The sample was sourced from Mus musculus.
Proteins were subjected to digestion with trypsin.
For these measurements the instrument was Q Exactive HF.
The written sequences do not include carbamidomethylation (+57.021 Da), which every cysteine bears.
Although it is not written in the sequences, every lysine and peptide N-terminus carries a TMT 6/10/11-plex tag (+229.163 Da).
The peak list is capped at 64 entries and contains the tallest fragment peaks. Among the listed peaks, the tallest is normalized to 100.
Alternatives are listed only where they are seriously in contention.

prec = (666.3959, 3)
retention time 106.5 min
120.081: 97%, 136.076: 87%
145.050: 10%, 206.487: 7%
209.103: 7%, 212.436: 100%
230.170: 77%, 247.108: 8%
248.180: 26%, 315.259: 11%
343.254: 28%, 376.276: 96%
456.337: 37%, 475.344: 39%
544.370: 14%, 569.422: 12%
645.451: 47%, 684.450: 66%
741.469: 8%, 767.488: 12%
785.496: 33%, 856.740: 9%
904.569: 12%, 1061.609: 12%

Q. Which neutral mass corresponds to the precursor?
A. 1996.166 Da [(m/z − 1.00728) × 3].

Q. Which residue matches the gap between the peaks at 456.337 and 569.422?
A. Spacing 113.085 -> leucine or isoleucine (L/I), residue mass 113.084.

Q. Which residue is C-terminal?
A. Lysine, written K.

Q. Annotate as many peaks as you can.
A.
ion	m/z
y1 +K	376.28
y2 +V	475.34
y4 +GL	645.45
b1 +L	343.25
b2 +L	456.34
b3 +L	569.42
b4 +D	684.45
b5 +T	785.50
b7 +FE	1061.61
b5-H2O	767.49
a1	315.26
Imm-F	120.08
Imm-Y	136.08
whole tag	230.17

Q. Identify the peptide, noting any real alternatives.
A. LLLDTFEYQGLVK (0.99)

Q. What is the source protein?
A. Centromere protein V (Cenpv, Q9CXS4), residues 112 to 124.

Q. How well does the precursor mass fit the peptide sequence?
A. The error is +0.4 ppm relative to the theoretical m/z of 666.3956.

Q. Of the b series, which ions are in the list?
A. b1, b2, b3, b4, b5 and b7.

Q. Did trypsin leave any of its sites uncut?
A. None present.